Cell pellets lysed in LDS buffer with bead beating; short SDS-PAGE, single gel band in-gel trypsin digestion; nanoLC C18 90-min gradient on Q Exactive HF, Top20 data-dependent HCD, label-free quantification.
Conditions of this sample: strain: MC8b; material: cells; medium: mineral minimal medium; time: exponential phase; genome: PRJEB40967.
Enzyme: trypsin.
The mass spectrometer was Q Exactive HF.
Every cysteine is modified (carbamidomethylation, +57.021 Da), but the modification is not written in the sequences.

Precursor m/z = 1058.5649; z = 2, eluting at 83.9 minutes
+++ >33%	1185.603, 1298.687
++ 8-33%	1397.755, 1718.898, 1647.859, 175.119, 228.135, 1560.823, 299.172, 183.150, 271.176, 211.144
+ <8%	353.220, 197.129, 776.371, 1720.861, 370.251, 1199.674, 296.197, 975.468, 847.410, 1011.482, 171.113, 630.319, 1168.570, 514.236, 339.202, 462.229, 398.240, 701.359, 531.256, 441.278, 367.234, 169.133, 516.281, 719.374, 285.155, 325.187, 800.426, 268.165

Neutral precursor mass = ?
Subtract 1.00728 from the m/z and multiply the result by 2: 2115.115 Da.

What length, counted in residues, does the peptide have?
19 residues.

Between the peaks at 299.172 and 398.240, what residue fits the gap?
The two peaks differ by 99.068; this matches valine (V), residue mass 99.068.

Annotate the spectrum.
171.113: b2, 175.119: y1, 183.150: internal LP-CO, 211.144: internal LP, 228.135: internal QV, 271.176: a3, 285.155: internal GQV, 299.172: b3, 339.202: internal PIQ, 398.240: b4, 462.229: y4, 701.359: b7-H2O, 719.374: b7, 776.371: y6, 800.426: b8-H2O, 847.410: y7, 975.468: y8, 1168.570: y10-NH3, 1185.603: y10, 1298.687: y11, 1397.755: y12, 1560.823: y13, 1647.859: y14, 1718.898: y15

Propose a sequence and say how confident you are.
  LGQVASYVLPIQAWQTADR 0.99

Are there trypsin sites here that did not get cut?
There are none.

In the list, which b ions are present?
b2, b3, b4 and b7.

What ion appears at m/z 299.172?
m/z 299.172 corresponds to b3, i.e. the first 3 residues (LGQ), charge 1+.